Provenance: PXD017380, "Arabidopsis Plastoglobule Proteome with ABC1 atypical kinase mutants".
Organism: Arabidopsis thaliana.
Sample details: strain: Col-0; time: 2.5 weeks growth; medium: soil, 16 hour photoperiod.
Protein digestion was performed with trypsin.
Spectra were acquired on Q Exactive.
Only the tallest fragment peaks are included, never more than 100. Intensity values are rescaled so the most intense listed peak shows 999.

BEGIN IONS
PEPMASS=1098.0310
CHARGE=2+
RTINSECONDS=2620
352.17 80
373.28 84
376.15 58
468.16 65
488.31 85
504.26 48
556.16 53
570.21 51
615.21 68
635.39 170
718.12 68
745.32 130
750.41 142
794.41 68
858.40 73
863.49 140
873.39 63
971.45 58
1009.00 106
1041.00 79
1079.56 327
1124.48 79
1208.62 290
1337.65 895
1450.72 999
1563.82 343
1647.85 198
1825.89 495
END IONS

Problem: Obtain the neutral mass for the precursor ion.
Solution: The calculation (m/z − 1.00728) × 2 returns 2194.047 Da.

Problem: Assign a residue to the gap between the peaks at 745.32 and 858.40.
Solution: Taking the difference yields 113.08, in agreement with leucine or isoleucine (L/I), residue mass 113.08.

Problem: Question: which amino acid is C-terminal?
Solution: It is lysine (K).

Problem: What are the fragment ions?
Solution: 373.28 y3 +LIK; 488.31 y4 +D; 635.39 y5 +F; 750.41 y6 +D; 863.49 y7 +L; 1079.56 y9 +SE; 1208.62 y10 +E; 1337.65 y11 +E; 1450.72 y12 +L; 1563.82 y13 +L; 1825.89 y15 +DM[Oxidation]; 1041.00 y18^2+ +PSA; 745.32 b7; 858.40 b8 +L; 1009.00 y18-CH4SO^2+; 352.17 b4-H2O; 615.21 b6-NH3; 794.41 b8-CH4SO; 376.15 int(DM[Oxidation]L)

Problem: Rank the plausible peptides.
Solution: NPSADM[Oxidation]LLEESELDFDLIK
Assignment confidence: near certain

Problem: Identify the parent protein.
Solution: Probable fructokinase-6, chloroplastic (At1g66430, Q9C524), residues 170 to 188; number of other genes with the same peptide: 4.